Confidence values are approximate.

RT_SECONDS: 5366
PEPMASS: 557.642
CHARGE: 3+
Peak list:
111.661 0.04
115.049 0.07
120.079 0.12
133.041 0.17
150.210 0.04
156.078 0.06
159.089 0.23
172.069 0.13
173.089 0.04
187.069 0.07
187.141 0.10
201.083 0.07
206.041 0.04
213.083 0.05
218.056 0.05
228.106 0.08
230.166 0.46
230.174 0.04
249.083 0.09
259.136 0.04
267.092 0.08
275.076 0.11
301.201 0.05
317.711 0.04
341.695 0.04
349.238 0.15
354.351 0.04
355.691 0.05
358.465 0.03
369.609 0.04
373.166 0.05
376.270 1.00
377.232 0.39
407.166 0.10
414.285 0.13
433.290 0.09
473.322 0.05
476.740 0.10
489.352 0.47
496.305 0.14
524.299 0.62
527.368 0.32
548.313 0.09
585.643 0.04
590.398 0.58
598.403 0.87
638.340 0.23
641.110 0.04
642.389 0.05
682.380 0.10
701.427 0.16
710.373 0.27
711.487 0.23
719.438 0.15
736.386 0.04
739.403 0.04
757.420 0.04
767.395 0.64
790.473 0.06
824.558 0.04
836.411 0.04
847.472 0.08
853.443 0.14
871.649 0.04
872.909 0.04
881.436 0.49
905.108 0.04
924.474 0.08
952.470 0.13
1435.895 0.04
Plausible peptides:
- [TMT6plex]-FFWGNAETLK[TMT6plex]	0.99
Molecular formula: C75[13C]8H121N15[15N]2O19
Bonds covered: 9 of 9
Measured neutral mass: 1669.904 Da
Peak annotations: 120.079 F immonium, 159.089 W immonium, 172.069 int. GN, 173.089 int. AE-CO, 201.083 int. AE, 230.166 intact tag, 349.238 a(1), 376.270 y(1), 377.232 b(1), 489.352 y(2), 496.305 a(2), 524.299 b(2), 590.398 y(3), 682.380 a(3), 701.427 y(4)-H2O, 710.373 b(3), 719.438 y(4), 739.403 a(4), 767.395 b(4), 790.473 y(5), 853.443 a(5), 881.436 b(5), 924.474 a(6), 952.470 b(6)

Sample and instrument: Sample from Mus musculus. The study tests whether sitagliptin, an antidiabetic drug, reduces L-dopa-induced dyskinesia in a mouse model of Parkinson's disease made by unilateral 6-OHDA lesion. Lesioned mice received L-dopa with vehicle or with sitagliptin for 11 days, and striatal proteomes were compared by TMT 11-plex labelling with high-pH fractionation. The enzyme used for digestion was trypsin. For these measurements the instrument was Orbitrap Exploris 240 and fragmentation was done by HCD.